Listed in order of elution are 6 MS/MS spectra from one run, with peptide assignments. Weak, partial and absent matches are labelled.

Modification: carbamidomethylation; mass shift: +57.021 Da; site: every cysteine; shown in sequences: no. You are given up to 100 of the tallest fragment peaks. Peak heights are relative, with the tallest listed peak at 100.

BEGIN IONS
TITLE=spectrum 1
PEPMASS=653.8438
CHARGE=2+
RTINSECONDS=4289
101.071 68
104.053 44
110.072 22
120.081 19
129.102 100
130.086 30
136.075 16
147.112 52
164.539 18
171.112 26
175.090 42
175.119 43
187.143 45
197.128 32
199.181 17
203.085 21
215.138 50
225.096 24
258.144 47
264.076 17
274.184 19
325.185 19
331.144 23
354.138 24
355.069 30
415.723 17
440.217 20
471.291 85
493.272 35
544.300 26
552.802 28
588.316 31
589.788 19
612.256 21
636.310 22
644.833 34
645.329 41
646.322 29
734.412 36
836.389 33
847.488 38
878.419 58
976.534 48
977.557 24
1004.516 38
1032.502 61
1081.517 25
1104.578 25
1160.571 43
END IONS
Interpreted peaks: none made
Sequences that fit: no confident match
Measured neutral mass: 1305.673 Da

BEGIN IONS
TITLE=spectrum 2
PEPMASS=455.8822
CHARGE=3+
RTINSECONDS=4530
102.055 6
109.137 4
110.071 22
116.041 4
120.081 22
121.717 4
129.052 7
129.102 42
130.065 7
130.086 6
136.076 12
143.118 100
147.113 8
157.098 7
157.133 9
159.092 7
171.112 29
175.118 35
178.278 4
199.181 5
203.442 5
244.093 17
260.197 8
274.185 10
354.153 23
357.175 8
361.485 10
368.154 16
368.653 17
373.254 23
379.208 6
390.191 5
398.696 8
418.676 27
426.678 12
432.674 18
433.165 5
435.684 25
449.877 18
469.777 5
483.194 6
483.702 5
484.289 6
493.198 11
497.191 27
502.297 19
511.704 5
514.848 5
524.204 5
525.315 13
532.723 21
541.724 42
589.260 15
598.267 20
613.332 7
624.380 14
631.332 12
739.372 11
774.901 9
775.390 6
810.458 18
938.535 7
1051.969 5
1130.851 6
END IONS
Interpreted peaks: 102.055 immonium E, 143.118 a2, 171.112 b2, 175.118 y1, 244.093 int. NE, 274.185 y2, 361.485 y9 3+, 373.254 y3, 449.877 precursor-H2O 3+, 484.289 y4-H2O, 493.198 y8 2+, 502.297 y4, 532.723 y9-H2O 2+, 541.724 y9 2+, 589.260 y10-H2O 2+, 598.267 y10 2+, 613.332 y5-H2O
Sequences that fit:
- GILPDSNEEVVR and a calcium ion in place of two protons (+37.947 Da), position not fixed by the fragments, 0.90
Measured neutral mass: 1364.625 Da

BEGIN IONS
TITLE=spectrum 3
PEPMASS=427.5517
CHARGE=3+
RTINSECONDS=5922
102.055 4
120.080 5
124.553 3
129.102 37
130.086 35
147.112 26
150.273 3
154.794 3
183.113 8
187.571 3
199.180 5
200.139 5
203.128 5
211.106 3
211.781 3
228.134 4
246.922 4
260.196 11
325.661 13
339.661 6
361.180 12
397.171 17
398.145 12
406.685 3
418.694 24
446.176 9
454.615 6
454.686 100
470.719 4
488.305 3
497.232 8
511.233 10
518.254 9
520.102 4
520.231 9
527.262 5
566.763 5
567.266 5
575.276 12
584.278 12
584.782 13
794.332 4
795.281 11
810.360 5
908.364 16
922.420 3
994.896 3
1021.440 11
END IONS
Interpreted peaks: 129.102 y1-H2O, 130.086 y1-NH3, 147.112 y1, 200.139 a2, 211.106 b2-NH3, 228.134 b2, 260.196 y2, 470.719 y8 2+, 488.305 y4, 518.254 y9-H2O 2+, 527.262 y9 2+, 575.276 y10-H2O 2+, 584.278 y10 2+, 584.782 y10 2+ isotope, 908.364 b8, 922.420 y8-H2O, 1021.440 b9
Sequences that fit:
- LNIIGEDDIIK and a calcium ion in place of two protons (+37.947 Da), position not fixed by the fragments, 0.90
Measured neutral mass: 1279.633 Da

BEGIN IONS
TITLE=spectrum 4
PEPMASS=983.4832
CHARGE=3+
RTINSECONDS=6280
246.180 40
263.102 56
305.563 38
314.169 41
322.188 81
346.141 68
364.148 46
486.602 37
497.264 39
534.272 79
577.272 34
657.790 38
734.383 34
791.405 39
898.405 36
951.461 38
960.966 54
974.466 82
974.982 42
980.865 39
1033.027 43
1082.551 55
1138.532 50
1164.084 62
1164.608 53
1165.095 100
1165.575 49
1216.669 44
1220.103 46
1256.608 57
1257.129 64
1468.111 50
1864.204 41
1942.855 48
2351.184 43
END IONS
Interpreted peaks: 246.180 y2, 263.102 b2, 346.141 b3-H2O, 364.148 b3, 1033.027 y18 2+, 1082.551 y19 2+, 1164.084 y20 2+, 1216.669 y11, 1256.608 y22 2+
Sequences that fit:
- FDTAGQYVEDDDFVKGEKGEFPIIVK isolated at M+2, 0.30
- FDTAGQ[Deamidated]YVEDDDFVKGEKGEFPIIVK isolated at M+1, 0.25
A deamidated peptide is hard to tell from a heavier isotope of the unmodified one.
Measured neutral mass: 2947.428 Da (M+2 peak)

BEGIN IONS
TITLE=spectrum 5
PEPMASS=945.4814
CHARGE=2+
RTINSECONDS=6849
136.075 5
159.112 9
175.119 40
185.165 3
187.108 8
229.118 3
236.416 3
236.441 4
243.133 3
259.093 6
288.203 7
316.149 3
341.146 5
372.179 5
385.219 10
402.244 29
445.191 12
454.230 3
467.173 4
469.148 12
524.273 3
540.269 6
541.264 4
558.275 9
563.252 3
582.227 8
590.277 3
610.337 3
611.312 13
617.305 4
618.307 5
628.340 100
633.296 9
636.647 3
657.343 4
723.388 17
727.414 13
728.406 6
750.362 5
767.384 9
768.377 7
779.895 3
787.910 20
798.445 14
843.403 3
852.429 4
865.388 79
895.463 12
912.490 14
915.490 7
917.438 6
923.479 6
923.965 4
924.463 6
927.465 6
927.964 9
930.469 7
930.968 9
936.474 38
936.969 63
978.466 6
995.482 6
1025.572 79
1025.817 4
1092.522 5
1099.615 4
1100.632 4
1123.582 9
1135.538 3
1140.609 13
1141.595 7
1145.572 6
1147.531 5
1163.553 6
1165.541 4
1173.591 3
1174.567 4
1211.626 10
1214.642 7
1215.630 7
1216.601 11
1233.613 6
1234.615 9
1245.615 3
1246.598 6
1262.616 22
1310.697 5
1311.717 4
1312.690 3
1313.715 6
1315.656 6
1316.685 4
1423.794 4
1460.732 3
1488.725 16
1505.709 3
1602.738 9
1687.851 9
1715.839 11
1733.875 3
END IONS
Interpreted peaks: none made
Sequences that fit: unassigned
Measured neutral mass: 1888.948 Da

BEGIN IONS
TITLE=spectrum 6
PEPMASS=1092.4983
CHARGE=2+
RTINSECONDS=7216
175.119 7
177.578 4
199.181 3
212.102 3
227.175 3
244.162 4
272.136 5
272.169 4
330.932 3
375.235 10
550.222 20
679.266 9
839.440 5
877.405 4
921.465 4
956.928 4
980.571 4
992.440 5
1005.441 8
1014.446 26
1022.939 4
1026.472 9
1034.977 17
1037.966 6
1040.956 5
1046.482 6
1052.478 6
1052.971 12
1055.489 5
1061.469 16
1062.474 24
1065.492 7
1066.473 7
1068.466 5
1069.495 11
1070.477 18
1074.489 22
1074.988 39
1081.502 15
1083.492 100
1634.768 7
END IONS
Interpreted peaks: 175.119 y1, 272.136 b2, 375.235 y3, 550.222 b4, 679.266 b5, 877.405 b7, 921.465 y8-NH3, 956.928 y16 2+, 1005.441 b17 2+, 1026.472 y17-NH3 2+, 1034.977 y17 2+, 1083.492 precursor-H2O 2+, 1634.768 y14
Sequences that fit:
- DRYDEVVSEMVTYAESLR + a sodium ion in place of a proton (+21.982 Da) (site open), 0.40
Measured neutral mass: 2182.982 Da

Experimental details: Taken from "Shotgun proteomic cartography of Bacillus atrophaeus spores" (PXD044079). This one is from Bacillus atrophaeus ATCC 9372. Recorded for this sample: strain: ATCC 9372; material: spores; extract: SDS-PAGE single band, trypsin digest. Cleaved with trypsin. Instrument: Q Exactive HF.